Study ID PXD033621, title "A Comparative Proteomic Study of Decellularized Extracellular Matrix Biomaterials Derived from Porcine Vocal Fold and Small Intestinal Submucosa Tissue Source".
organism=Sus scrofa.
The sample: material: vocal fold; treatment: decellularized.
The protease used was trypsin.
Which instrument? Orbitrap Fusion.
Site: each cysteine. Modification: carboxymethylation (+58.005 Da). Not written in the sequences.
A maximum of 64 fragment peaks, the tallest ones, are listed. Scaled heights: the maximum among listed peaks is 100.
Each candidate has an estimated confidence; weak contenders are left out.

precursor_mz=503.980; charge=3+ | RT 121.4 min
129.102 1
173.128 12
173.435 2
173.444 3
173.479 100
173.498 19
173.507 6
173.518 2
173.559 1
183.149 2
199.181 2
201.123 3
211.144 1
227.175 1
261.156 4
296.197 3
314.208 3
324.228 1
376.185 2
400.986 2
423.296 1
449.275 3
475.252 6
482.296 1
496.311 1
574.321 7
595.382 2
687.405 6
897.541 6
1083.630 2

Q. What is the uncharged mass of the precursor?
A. 1508.918 Da, which is the difference m/z − 1.00728 multiplied by 3.

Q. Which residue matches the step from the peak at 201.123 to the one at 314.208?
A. That is a gap of 113.085, so it matches leucine or isoleucine (L/I) (residue mass 113.084).

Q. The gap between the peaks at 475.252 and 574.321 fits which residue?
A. The step is 99.069; valine (V) has residue mass 99.068 and matches it.

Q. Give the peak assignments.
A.
* 173.128 = a2
* 574.321 = y5
* 897.541 = y8
* 687.405 = y6
* 475.252 = y4
* 261.156 = y2
* 201.123 = b2
* 314.208 = b3
* 296.197 = b3-H2O
* 449.275 = y8 2+
* 595.382 = b6-H2O
* 376.185 = y3
* 423.296 = int. VPLL
* 324.228 = int. PLL
* 129.102 = y1-H2O
* 496.311 = b5-H2O

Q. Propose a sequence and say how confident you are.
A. SILLSVPLLVVDNK
Chance of being right: 99%
Could also be: nothing close

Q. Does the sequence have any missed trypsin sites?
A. None were missed.

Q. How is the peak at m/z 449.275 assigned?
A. What appears at m/z 449.275 is y8 2+, namely the last 8 residues (PLLVVDNK), charge 2+.